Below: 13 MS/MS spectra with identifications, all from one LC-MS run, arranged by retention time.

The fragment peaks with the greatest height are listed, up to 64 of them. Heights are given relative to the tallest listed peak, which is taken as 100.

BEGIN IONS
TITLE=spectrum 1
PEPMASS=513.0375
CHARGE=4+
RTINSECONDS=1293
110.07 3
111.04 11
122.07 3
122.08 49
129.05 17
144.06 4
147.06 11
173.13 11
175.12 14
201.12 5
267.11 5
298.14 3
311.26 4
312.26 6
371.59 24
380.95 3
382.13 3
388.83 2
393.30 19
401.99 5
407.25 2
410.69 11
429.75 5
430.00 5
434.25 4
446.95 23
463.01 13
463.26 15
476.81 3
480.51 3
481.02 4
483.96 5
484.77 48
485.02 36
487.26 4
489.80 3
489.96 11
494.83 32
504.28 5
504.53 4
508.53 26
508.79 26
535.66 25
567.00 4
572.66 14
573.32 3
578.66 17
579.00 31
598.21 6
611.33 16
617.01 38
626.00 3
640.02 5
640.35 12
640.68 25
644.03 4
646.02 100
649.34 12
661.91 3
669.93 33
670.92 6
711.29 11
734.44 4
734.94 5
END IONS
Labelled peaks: y1 +R = 175.12, y8^3+ = 371.59, y10^2+ +PE = 669.93, y10^3+ = 446.95, y11^2+ +E = 734.44, y11^3+ = 489.96, y12^3+ +H = 535.66, y13^3+ +E = 578.66, y13^4+ = 434.25, y14^3+ +D = 617.01, y14^4+ = 463.01, y15^3+ +S = 646.02, y15^4+ = 484.77, b2 +LS = 201.12, b6 = 711.29, b3-18 = 298.14, a2 = 173.13, prec-18^4+ = 508.53, prec-17^4+ = 508.79, internal EH = 267.11, internal DEH = 382.13, imm(H) = 110.07, y14^4+ M+1 = 463.26, y15^4+ M+1 = 485.02, y13^3+ M+1 = 579.00, y11^2+ M+1 = 734.94
Candidate sequences:
- LSDEHEPEQRKKIKRR (confident, 99%)

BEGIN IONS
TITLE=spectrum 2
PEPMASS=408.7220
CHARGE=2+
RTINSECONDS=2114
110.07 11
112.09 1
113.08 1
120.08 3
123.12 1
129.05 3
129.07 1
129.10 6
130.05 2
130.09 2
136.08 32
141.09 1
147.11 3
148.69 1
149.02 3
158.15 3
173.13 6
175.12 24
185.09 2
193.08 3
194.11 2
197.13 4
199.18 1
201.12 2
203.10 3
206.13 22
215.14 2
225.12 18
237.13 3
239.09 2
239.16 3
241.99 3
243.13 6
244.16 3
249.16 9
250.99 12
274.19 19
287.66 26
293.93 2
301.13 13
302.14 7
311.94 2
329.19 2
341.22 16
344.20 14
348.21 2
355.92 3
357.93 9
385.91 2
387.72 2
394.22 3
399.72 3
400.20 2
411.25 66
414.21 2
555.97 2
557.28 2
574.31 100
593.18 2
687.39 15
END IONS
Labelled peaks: y1 +R = 175.12, y2 +V = 274.19, y3 +H = 411.25, y4 +Y = 574.31, y4^2+ = 287.66, y5 +I = 687.39, y5^2+ = 344.20, b1 +[Acetyl]-S = 130.05, b2 +I = 243.13, y3-17 = 394.22, y4-17 = 557.28, b2-18 = 225.12, a2 = 215.14, prec-18^2+ = 399.72, internal HV = 237.13, internal YH = 301.13, internal YHV = 400.20, internal IYH = 414.21, imm(H) = 110.07, imm(R-17) = 112.09, imm(Y) = 136.08
Candidate sequences:
- [Acetyl]-SIYHVR (confident, 98%)

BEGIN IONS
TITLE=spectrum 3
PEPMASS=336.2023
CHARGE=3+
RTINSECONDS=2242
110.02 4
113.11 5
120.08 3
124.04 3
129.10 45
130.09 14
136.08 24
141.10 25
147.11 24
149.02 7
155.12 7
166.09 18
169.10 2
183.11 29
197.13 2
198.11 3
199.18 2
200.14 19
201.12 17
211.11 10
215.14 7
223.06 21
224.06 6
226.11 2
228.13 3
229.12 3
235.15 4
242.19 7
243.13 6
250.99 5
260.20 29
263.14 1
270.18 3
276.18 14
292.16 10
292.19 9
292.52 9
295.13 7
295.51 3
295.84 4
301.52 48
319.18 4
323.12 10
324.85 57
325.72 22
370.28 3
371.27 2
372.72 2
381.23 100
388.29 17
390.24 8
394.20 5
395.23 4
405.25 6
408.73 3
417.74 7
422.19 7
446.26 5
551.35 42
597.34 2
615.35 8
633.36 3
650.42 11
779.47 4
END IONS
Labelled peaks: y1 +K = 147.11, y2 +L = 260.20, y3 +K = 388.29, y4 +Y = 551.35, y4^2+ = 276.18, y5 +V = 650.42, y5^2+ = 325.72, y6 +E = 779.47, y6^2+ = 390.24, b2 +NI = 228.13, y1-18 = 129.10, y1-17 = 130.09, y2-18 = 242.19, y3-18 = 370.28, y3-17 = 371.27, y6-18^2+ = 381.23, b2-17 = 211.11, a2 = 200.14, internal EV-28 = 201.12, internal IE-28 = 215.14, internal EV = 229.12, internal VY-28 = 235.15, internal IE = 243.13, internal VY = 263.14, internal YK = 292.16, internal YKL = 405.25, imm(Y) = 136.08
Candidate sequences:
- NIEVYKLK (confident, 99%)

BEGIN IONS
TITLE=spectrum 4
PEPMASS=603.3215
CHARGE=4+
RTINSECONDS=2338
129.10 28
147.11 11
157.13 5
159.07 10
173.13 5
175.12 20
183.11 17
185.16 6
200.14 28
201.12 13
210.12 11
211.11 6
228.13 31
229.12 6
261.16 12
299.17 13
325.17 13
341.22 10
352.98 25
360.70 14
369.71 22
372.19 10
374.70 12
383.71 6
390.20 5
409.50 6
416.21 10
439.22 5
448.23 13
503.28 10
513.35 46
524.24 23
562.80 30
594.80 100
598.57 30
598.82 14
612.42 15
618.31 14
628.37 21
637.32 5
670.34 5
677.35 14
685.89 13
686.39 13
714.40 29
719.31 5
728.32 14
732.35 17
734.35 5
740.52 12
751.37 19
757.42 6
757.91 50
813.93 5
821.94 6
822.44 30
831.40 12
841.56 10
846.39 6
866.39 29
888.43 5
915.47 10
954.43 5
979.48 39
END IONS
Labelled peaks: y1 +R = 175.12, y4 +PLK = 513.35, y5 +V = 612.42, y6 +K = 740.52, y7 +T = 841.56, y11^2+ = 628.37, y14^2+ +SGN = 757.42, y15^2+ +E = 821.94, y3-17^2+ = 200.14, b8-17 = 751.37, prec-18^4+ = 598.82
Candidate sequences:
- [Acetyl]-EGKPGGTVESGNGEDLTKVPLKR (fairly confident, 90%)

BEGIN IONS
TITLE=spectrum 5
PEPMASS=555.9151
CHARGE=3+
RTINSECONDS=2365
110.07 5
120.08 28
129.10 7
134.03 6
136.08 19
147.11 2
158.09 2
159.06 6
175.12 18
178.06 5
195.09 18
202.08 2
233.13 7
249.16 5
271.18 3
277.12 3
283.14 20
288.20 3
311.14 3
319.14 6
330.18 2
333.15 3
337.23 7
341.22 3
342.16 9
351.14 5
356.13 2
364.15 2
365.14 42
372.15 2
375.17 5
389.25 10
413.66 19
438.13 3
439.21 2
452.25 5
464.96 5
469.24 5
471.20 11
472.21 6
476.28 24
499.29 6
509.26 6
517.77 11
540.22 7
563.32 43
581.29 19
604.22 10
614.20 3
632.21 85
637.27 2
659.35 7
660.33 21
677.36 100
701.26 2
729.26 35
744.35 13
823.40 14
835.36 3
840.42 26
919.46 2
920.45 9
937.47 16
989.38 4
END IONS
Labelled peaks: y1 +R = 175.12, y2 +I = 288.20, y3 +T = 389.25, y4 +S = 476.28, y5 +S = 563.32, y6 +N = 677.36, y7 +Y = 840.42, y8 +P = 937.47, y8^2+ = 469.24, y9^2+ +P = 517.77, b2 +GH = 195.09, b3 +F = 342.16, b4 +E = 471.20, y1-17 = 158.09, y2-17 = 271.18, y6-18 = 659.35, y6-17 = 660.33, y6-18^2+ = 330.18, y7-17 = 823.40, y8-18 = 919.46, y8-17 = 920.45, y9-17^2+ = 509.26, internal NS = 202.08, internal FE = 277.12, internal PYN = 375.17, imm(H) = 110.07, imm(F) = 120.08, imm(Y) = 136.08
Candidate sequences:
- GHFEC[Carbamidomethyl]PPYNSSTIR picked at isotope +1 (fairly confident, 90%)

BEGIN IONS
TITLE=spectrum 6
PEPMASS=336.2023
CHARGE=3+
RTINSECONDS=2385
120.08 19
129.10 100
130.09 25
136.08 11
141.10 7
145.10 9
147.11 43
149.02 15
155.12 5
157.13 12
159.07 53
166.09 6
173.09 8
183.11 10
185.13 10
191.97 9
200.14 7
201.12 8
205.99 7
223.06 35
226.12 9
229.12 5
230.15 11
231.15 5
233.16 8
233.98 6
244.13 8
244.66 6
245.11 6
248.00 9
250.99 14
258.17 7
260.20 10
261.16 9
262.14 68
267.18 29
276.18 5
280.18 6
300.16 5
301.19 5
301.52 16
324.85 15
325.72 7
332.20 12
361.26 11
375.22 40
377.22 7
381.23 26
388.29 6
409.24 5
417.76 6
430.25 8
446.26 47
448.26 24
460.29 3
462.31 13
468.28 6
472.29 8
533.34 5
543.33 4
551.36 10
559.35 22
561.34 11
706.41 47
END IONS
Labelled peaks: y1 +K = 147.11, y2 +D = 262.14, y3 +L = 375.22, y4 +A = 446.26, y5 +L = 559.35, y6 +F = 706.41, y7^2+ +K = 417.76, y8^2+ +T = 468.28, b2 +AT = 173.09, b3 +K = 301.19, b4 +F = 448.26, b5 +L = 561.34, y1-18 = 129.10, y1-17 = 130.09, y2-18 = 244.13, y2-17 = 245.11, y7-17^2+ = 409.24, b4-18 = 430.25, b5-18 = 543.33, a2 = 145.10, a5 = 533.34, internal LA-28 = 157.13, internal LA = 185.13, internal LD-28 = 201.12, internal LD = 229.12, internal TK = 230.15, internal FL-28 = 233.16, internal FL = 261.16, internal ALD = 300.16, internal FLA = 332.20, internal TKF = 377.22, imm(F) = 120.08
Candidate sequences:
- ATKFLALDK (confident, 99%)

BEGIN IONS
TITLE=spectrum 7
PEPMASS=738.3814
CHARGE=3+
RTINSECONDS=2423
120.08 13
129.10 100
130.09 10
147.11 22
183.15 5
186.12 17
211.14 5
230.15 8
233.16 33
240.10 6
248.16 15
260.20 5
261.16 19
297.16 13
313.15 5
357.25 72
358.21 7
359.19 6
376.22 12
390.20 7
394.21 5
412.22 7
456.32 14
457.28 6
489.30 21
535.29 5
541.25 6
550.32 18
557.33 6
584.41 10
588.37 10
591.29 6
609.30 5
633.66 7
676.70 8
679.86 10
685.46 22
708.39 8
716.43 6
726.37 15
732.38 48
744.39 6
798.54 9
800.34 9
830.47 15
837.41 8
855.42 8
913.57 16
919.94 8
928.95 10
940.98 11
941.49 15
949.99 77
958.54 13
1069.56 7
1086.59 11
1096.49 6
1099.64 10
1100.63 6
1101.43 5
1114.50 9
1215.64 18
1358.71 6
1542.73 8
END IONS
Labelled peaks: y1 +K = 147.11, y2 +L = 260.20, y3 +P = 357.25, y4 +V = 456.32, y5 +K = 584.41, y6 +T = 685.46, y7 +L = 798.54, y8 +D = 913.57, y10 +GE = 1099.64, y10^2+ = 550.32, y13 +SGN[Deamidated] = 1358.71, y13^2+ = 679.86, y19^2+ = 949.99, y19^3+ = 633.66, b4 = 412.22, b8 = 726.37, b9 +E = 855.42, b12 +SGN[Deamidated] = 1114.50, b19^2+ = 928.95, y1-18 = 129.10, y1-17 = 130.09, y19-18^2+ = 940.98, b3-18 = 297.16, b4-18 = 394.21, b7-18 = 609.30, b9-18 = 837.41, b12-18 = 1096.49, b19-18^2+ = 919.94, prec-18^3+ = 732.38, internal PL-28 = 183.15, internal GK = 186.12, internal PL = 211.14, internal TK = 230.15, internal PGGT = 313.15, y19-18^2+ M+1 = 941.49
Candidate sequences:
- EGKPGGTVESGN[Deamidated]GEDLTKVPLK (confident, 99%)

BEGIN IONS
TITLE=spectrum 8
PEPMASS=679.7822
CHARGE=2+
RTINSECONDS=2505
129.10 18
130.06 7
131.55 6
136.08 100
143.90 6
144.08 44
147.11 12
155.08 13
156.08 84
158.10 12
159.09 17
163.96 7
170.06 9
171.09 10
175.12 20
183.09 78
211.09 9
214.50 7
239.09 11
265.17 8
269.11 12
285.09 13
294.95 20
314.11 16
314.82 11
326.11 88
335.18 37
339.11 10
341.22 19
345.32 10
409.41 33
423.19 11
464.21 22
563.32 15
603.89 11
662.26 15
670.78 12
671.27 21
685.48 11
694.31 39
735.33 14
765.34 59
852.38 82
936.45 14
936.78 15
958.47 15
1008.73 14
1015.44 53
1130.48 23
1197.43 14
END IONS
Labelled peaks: y1 +K = 147.11, y3 +GM = 335.18, y4 +E = 464.21, y6 +TE = 694.31, y7 +A = 765.34, y8 +S = 852.38, y9 +Y = 1015.44, y10 +D = 1130.48, y1-18 = 129.10, b2-18 = 326.11, prec-18^2+ = 670.78, prec-17^2+ = 671.27, internal YSAT = 423.19, imm(Y) = 136.08, imm(W) = 159.09
Candidate sequences:
- [Acetyl]-WDYSATEEGMK (confident, 99%)

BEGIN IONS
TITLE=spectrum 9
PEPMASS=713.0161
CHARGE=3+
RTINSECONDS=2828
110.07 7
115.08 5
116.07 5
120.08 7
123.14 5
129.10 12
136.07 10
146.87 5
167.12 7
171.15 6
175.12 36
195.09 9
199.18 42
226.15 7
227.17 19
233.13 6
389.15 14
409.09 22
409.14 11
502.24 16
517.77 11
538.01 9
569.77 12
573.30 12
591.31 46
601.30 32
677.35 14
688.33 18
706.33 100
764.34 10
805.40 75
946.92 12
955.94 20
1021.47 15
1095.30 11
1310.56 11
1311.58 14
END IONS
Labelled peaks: y1 +R = 175.12, y5 = 591.31, y6 +D = 706.33, y7 +V = 805.40, y9 +DT = 1021.47, y12 +SSD = 1310.56, y18^2+ = 955.94, b2 +IL = 227.17, y5-18 = 573.30, y6-18 = 688.33, y9-18^2+ = 502.24, y18-18^2+ = 946.92, a2 = 199.18, internal PGSM[Oxidation] = 389.15, internal PGSM[Oxidation]IV = 601.30
Candidate sequences:
- ILPGSM[Oxidation]IVSSDDTVDSTIDR (fairly confident, 90%)

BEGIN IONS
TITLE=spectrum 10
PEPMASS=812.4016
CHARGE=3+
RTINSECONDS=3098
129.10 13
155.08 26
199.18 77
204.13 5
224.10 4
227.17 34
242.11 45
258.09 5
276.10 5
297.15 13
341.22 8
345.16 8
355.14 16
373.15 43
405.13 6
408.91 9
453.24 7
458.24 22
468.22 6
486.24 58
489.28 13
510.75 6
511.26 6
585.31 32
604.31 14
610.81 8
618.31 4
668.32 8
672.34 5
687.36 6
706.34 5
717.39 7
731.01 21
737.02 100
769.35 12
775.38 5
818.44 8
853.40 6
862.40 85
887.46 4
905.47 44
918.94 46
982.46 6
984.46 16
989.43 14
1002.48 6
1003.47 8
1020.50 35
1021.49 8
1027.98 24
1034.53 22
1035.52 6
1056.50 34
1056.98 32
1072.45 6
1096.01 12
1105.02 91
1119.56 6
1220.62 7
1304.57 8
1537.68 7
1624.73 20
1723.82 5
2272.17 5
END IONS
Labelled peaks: y2 +GK = 204.13, y4 +RE = 489.28, y5 +D = 604.31, y6 +I = 717.39, y7 +T = 818.44, y8 +S = 905.47, y8^2+ = 453.24, y9 +D = 1020.50, y9^2+ = 510.75, y10 +V = 1119.56, y11 +T = 1220.62, y11^2+ = 610.81, y12^2+ +D = 668.32, y14 +SD = 1537.68, y14^2+ = 769.35, y15 +S = 1624.73, y16 +V = 1723.82, y16^2+ = 862.40, y17^2+ +I = 918.94, y18^2+ +M = 984.46, y19^2+ +S = 1027.98, y20^2+ +G = 1056.50, y21^2+ +P = 1105.02, y21^3+ = 737.02, b2 +IL = 227.17, y1-18 = 129.10, y8-18 = 887.46, y9-18 = 1002.48, y9-17 = 1003.47, y16-18^2+ = 853.40, y21-18^2+ = 1096.01, a2 = 199.18, internal PG = 155.08, internal PGS-18 = 224.10, internal PGS = 242.11, internal GSM-18 = 258.09, internal GSM = 276.10, internal PGSM = 373.15, internal SSDD = 405.13, internal PGSMI = 486.24, internal PGSMIV = 585.31, y9^2+ M+1 = 511.26
Candidate sequences:
- ILPGSMIVSSDDTVDSTIDREGK (confident, 99%)

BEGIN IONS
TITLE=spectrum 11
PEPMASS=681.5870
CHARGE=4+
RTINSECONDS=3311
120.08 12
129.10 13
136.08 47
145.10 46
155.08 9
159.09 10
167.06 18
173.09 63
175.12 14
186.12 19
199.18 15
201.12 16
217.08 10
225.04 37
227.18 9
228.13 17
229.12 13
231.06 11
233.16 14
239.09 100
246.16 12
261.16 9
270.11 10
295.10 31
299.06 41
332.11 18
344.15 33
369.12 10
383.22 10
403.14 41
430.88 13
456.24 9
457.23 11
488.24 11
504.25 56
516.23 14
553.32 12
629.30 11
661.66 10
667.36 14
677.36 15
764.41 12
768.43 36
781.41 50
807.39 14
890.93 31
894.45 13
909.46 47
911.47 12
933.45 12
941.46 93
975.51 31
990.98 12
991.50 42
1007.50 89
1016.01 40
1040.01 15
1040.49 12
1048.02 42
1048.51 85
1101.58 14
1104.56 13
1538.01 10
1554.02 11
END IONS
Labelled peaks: y1 +R = 175.12, y2 +A = 246.16, y3 +H = 383.22, y5 +GL = 553.32, y6 +N = 667.36, y7 +N = 781.41, y9 +PE = 1007.50, y9^2+ = 504.25, y15^2+ = 890.93, y16^2+ +T = 941.46, y17^2+ +V = 990.98, y18^2+ +N = 1048.02, y19^2+ +I = 1104.56, b2 +AT = 173.09, b4 +DD = 403.14, b5 +L = 516.23, b6 +I = 629.30, y16-64^2+ = 909.46, y18-64^2+ = 1016.01, b2-18 = 155.08, b3-18 = 270.11, a2 = 145.10, internal LI-28 = 199.18, internal VT = 201.12, internal TD = 217.08, internal LI = 227.18, internal IN = 228.13, internal DL = 229.12, internal DD = 231.06, internal TDD = 332.11, internal DDL = 344.15, internal DLIN = 456.24, internal DDLI = 457.23, imm(W) = 159.09, y18^2+ M+1 = 1048.51
Candidate sequences:
- ATDDLINVTGRLWNM[Oxidation]PENNGLHAR (confident, 99%)

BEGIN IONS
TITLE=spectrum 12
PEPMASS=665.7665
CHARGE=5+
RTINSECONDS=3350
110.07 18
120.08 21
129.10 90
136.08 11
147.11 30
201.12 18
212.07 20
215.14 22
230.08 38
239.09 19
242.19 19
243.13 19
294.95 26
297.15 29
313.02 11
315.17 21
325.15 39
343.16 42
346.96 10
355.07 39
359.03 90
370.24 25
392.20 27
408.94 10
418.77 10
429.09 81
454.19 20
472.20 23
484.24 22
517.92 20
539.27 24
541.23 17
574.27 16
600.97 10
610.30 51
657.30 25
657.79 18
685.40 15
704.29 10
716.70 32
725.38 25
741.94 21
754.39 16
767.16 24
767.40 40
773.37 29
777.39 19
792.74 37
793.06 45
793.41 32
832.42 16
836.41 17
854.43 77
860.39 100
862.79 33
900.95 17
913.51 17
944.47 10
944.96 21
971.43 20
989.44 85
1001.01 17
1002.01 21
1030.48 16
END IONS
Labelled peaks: y1 +K = 147.11, y13^2+ = 832.42, y14^2+ +H = 900.95, y14^3+ = 600.97, y15^2+ +S = 944.47, y16^2+ +L = 1001.01, y17^3+ +F = 716.70, y18^3+ +I = 754.39, y19^3+ +D = 792.74, y21^3+ +PI = 862.79, b2 +LK = 242.19, b3 +Q = 370.24, b7^2+ = 418.77, y1-18 = 129.10, imm(H) = 110.07, imm(F) = 120.08, imm(Y) = 136.08, y15^2+ M+1 = 944.96
Candidate sequences:
- LKQLKQPIDIFLSHDWPRSIYHYGNKK (fairly confident, 90%)

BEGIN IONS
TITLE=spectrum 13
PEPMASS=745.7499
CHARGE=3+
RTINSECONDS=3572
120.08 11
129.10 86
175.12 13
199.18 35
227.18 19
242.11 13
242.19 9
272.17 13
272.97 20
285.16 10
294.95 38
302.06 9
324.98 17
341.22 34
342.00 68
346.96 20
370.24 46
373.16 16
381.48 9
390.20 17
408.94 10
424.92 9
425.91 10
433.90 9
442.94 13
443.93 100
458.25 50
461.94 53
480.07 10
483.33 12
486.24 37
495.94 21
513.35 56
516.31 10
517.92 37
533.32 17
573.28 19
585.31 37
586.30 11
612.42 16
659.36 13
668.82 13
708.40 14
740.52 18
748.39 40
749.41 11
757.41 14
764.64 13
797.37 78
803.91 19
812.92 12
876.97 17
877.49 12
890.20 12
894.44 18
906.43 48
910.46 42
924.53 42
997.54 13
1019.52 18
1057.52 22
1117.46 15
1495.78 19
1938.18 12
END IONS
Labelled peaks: y1 +R = 175.12, y2 +P = 272.17, y3 +W = 458.25, y4 +D = 573.28, y6 +SH = 797.37, y7 +L = 910.46, y8 +F = 1057.52, y12 = 1495.78, y12^2+ = 748.39, y13^2+ +Q[Deamidated] = 812.92, y14^2+ +K = 876.97, y16^2+ +QL = 997.54, b2 +LK = 242.19, b3 +Q = 370.24, b4 +L = 483.33, b9^2+ = 533.32, y13-18^2+ = 803.91, imm(F) = 120.08
Candidate sequences:
- LKQLKQ[Deamidated]PIDIFLSHDWPR (confident, 98%)

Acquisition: Sampled organism(s): Homo sapiens. The proteins were cleaved with trypsin. Ions fragmented via HCD.